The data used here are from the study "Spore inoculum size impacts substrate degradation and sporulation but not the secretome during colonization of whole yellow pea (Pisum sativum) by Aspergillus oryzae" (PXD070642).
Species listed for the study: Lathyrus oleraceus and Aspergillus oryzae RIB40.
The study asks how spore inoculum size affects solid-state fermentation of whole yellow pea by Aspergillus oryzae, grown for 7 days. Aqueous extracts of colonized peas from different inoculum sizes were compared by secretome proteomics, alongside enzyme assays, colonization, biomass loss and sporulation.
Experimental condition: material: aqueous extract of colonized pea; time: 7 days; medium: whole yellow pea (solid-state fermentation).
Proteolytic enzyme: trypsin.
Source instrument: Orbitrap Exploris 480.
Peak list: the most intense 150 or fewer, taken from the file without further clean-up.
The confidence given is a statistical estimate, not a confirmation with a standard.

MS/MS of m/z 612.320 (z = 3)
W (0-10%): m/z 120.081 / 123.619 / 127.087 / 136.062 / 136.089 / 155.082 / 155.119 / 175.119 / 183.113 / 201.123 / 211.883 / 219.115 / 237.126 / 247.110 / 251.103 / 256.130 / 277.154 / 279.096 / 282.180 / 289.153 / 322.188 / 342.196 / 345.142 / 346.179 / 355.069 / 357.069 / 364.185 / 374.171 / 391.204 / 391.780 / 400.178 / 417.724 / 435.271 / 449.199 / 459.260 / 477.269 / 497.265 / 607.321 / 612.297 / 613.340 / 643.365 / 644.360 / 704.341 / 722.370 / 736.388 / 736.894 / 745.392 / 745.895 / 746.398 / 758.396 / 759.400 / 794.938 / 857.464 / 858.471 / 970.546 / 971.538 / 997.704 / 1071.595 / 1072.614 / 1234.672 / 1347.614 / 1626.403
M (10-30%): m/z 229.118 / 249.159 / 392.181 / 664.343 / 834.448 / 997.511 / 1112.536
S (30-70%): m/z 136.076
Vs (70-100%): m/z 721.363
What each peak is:
y1: 175.119
y2: 322.188
y3: 435.271
y5: 643.365
y6: 758.396
y7: 857.464
y8: 970.546
y9: 1071.595
y13(2+): 745.392
y13(3+): 497.265
b2: 247.110
b3: 346.179
y8-NH3(2+): 477.269
y13-H2O(2+): 736.388
b2-CH4SO: 183.113
b3-CH4SO: 282.180
a2: 219.115
internal PGT: 256.130
F immonium: 120.081
Y immonium: 136.076
y13-H2O(2+) 13C: 736.894
y13(2+) 13C: 745.895
y13(2+) 13C2: 746.398
y6 13C: 759.400
y7 13C: 858.471
Candidate: M(ox)VVPGTYTIVDHAIFR (very strong, 99%)
PTMs: oxidation on M1
Calculated monoisotopic mass: 1833.9447 Da
Intensity explained: 29%
Bonds covered: 10 of 15
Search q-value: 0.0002
Source protein: Copper-containing nitrite reductase (AO090012000170, Q2UDH5)
Residues: 401-416
Taxon: Aspergillus oryzae
Order not fixed by the main ion series: M1-V2, P4-Y7, H12-A13
Another precursor seems to contribute: IDYIGGGDLFR/2 at m/z 613.31, with b2 229.118, b3 392.181, y5 607.321, y6 664.343, y7 721.363, y8 834.448, y9 997.511, y10 1112.536